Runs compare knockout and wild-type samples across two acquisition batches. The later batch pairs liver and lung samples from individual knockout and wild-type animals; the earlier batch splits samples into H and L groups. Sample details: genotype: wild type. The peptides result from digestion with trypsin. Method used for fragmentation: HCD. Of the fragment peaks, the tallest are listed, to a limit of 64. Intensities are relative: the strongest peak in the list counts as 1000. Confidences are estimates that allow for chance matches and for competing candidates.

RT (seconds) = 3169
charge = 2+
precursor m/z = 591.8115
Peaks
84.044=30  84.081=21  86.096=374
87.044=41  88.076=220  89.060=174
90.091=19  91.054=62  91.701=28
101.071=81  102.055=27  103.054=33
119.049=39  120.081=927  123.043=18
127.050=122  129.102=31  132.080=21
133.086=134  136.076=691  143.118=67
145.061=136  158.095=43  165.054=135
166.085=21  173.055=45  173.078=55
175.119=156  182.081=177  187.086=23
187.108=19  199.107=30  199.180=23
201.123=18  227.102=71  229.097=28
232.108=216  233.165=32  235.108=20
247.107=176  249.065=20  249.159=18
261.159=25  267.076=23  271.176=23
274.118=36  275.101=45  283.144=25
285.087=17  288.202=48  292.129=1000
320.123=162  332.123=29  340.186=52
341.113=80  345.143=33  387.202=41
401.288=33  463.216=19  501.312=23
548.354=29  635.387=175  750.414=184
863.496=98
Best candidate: (cam)-DFIDSFLIR
Estimated probability: 45%
Lower-ranked matches: (cam)-DFIDSFLLR, probability 45%
Leucine and isoleucine cannot be told apart here.
Precursor neutral mass: 1181.608 Da
Fragment annotation (first sequence): 292.129 a2, 120.081 imm. F, 86.096 imm. L/I, 750.414 y6, 635.387 y5, 320.123 b2, 175.119 y1, 145.061 a1, 863.496 y7, 288.202 y2, 173.055 b1, 401.288 y3, 233.165 int. FI-CO, 548.354 y4, 261.159 int. FI, 271.176 y2-NH3, 235.108 int. SF, 463.216 int. FIDS